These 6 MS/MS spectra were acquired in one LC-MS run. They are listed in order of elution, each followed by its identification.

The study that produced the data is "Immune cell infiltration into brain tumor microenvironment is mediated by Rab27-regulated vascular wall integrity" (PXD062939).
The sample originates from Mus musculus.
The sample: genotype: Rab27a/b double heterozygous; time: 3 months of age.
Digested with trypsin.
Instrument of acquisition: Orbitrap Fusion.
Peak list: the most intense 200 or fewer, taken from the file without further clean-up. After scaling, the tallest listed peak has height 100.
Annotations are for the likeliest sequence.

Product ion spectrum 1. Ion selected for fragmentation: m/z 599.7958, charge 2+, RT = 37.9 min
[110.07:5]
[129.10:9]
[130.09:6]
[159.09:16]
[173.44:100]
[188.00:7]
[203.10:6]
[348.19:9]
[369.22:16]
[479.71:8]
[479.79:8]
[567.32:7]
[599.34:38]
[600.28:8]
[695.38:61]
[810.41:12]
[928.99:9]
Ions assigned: 369.22 (y3 +PPR) | 695.38 (y6 +PTQ) | 348.19 (y6++) | 810.41 (y7 +D) | 203.10 (b2 +TT) | 159.09 (Imm-W)
Shortlist:
- TTWDPTQPPR (0.90)
Protein's organism: Mus musculus

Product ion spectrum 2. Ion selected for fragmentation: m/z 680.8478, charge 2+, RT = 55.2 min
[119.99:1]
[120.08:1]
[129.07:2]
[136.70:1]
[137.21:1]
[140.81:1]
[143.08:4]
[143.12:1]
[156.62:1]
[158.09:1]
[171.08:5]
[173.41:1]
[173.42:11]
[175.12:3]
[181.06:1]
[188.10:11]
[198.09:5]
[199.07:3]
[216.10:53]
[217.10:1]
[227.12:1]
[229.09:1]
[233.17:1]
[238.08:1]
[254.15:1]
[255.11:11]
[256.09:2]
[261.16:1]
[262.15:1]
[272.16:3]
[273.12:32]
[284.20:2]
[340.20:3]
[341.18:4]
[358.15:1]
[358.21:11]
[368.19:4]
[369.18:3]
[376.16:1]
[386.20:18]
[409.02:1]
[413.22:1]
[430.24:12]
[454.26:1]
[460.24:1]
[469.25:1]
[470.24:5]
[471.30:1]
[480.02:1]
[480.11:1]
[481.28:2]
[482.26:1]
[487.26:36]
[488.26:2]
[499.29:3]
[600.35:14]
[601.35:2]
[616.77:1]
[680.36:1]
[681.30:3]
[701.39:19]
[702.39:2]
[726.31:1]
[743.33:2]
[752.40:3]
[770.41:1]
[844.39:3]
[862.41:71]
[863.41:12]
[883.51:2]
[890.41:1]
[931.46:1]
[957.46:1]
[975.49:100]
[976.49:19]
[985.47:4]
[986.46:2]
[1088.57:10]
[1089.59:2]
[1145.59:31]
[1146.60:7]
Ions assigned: 175.12 (y1 +R) | 262.15 (y2 +S) | 430.24 (y4 +PA) | 487.26 (y5 +G) | 600.35 (y6 +I) | 701.39 (y7 +T) | 862.41 (y8 +C[+58.0055]) | 975.49 (y9 +I) | 1088.57 (y10 +I) | 1145.59 (y11 +G) | 216.10 (b2 +NT) | 273.12 (b3 +G) | 386.20 (b4 +I) | 499.29 (b5 +I) | 931.46 (b9) | 158.09 (y1-NH3) | 413.22 (y4-NH3) | 469.25 (y5-H2O) | 470.24 (y5-NH3) | 844.39 (y8-H2O) | 198.09 (b2-H2O) | 199.07 (b2-NH3) | 255.11 (b3-H2O) | 256.09 (b3-NH3) | 368.19 (b4-H2O) | 369.18 (b4-NH3) | 481.28 (b5-H2O) | 482.26 (b5-NH3) | 188.10 (a2) | 358.21 (a4) | 471.30 (a5) | 254.15 (int TGI-H2O) | 272.16 (int TGI) | 284.20 (int GII) | 376.16 (int IC[+58.0055]T) | 217.10 (b2 isotope) | 601.35 (y6 isotope) | 863.41 (y8 isotope) | 976.49 (y9 isotope) | 1146.60 (y11 isotope)
Shortlist:
- NTGIIC[+58.0055]TIGPASR (0.90)
Protein's organism: Mus musculus

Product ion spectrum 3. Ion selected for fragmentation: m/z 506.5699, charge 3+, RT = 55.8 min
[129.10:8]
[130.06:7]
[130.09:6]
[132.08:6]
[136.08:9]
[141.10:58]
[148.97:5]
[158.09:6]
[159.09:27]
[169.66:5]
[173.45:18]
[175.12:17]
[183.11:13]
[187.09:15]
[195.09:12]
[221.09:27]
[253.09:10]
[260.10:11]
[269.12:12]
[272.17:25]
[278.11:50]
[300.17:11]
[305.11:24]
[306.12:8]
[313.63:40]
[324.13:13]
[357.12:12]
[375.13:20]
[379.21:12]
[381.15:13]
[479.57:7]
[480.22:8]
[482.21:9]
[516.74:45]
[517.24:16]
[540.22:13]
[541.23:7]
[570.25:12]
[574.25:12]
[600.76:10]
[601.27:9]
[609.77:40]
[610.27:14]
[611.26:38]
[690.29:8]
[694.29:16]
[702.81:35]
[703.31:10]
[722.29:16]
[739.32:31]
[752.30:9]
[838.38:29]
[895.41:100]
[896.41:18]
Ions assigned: 175.12 (y1 +R) | 379.21 (y3 +FG) | 540.22 (y4 +C[+58.0055]) | 611.26 (y5 +A) | 739.32 (y6 +Q) | 838.38 (y7 +V) | 895.41 (y8 +G) | 516.74 (y9++ +H) | 574.25 (y10++ +D) | 609.77 (y11++ +A) | 702.81 (y12++ +W) | 300.17 (b2 +LW) | 570.25 (b10++) | 158.09 (y1-NH3) | 722.29 (y6-NH3) | 600.76 (y11-H2O++) | 694.29 (y12-NH3++) | 272.17 (a2) | 195.09 (int HG) | 253.09 (int DH) | 324.13 (int ADH) | 381.15 (int ADHG) | 159.09 (Imm-W) | 517.24 (y9++ isotope) | 601.27 (y11-H2O++ isotope) | 610.27 (y11++ isotope) | 703.31 (y12++ isotope) | 896.41 (y8 isotope)
Shortlist:
- LWADHGVQAC[+58.0055]FGR (0.90)
Protein's organism: Mus musculus

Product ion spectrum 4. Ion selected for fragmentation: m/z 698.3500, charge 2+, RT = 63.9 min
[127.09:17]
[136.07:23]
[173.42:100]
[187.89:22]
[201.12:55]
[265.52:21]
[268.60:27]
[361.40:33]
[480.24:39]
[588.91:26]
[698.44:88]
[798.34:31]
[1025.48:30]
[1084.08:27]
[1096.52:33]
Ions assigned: 798.34 (y7) | 1025.48 (y9 +NL) | 1096.52 (y10 +A) | 201.12 (b2 +SL) | 136.07 (Imm-Y)
Shortlist:
- SLVANLAAANC[+58.0055]YK (0.90)
Protein's organism: Mus musculus

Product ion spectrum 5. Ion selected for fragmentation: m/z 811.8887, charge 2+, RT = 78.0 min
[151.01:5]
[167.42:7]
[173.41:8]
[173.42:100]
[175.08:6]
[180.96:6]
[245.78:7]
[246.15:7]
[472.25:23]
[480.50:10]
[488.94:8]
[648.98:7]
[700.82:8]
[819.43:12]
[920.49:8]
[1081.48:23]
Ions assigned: 246.15 (y2 +AR) | 472.25 (y4 +PE) | 819.43 (y7 +SFI) | 920.49 (y8 +T) | 1081.48 (y9 +C[+58.0055])
Shortlist:
- AVLEEC[+58.0055]TSFIPEAR (0.90)
Protein's organism: Mus musculus

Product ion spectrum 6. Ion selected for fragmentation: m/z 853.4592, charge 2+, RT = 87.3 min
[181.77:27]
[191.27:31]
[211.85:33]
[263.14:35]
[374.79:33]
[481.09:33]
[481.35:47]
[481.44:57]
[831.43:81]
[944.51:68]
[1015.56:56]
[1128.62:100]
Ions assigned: 831.43 (y8) | 944.51 (y9 +L) | 1015.56 (y10 +A) | 1128.62 (y11 +L) | 263.14 (b2 +VY)
Shortlist:
- VYESVLALSAEVQAAR (0.90)
Protein's organism: Mus musculus